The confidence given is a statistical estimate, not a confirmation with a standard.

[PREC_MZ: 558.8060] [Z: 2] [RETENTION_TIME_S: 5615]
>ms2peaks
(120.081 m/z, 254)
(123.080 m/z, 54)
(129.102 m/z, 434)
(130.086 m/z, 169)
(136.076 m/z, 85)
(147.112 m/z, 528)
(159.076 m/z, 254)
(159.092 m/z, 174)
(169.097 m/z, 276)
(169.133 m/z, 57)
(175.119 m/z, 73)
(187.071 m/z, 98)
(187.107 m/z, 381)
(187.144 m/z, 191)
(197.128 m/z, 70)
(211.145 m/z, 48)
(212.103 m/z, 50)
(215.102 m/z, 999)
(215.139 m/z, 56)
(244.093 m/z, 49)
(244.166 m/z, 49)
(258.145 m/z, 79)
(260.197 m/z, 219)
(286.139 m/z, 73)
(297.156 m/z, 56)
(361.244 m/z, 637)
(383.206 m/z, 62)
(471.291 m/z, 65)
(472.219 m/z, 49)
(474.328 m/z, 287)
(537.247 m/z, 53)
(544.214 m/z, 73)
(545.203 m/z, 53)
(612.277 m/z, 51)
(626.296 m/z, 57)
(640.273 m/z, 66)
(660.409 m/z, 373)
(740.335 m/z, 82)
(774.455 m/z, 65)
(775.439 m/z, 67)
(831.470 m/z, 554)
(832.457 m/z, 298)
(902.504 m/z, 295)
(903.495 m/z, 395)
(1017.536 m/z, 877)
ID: VDAGNWITIK - 99%
Mods: none; Monoisotopic mass: 1115.5975 Da; Precursor error: -0.1 ppm; Intensity explained: 74%; Backbone bonds with an ion: 9 of 9; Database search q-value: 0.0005; Source protein: Contactin-associated protein-like 2 (Cntnap2, A0A2B4SVV2); Location: 299-308; Order not fixed by the main ion series: none
Annotation: 129.102: y1-H2O; 130.086: y1-NH3; 147.112: y1; 159.076: int DA-CO; 159.092: immonium W; 187.071: int DA; 187.107: a2; 187.144: int IT-CO; 197.128: int IT-H2O; 215.102: b2; 215.139: int IT; 244.093: int DAG; 258.145: a3; 260.197: y2; 286.139: b3; 361.244: y3; 474.328: y4; 660.409: y5; 774.455: y6; 831.470: y7; 902.504: y8; 1017.536: y9

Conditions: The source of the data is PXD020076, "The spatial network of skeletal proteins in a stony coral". The sample derives from Stylophora pistillata. Sample conditions: material: skeleton (cleaned skeletal powder); treatment: BS3 cross-linking; extract: EDTA-soluble skeletal organic matrix. Enzymatic digestion was performed using trypsin. Measurements were performed with Q Exactive HF as the instrument.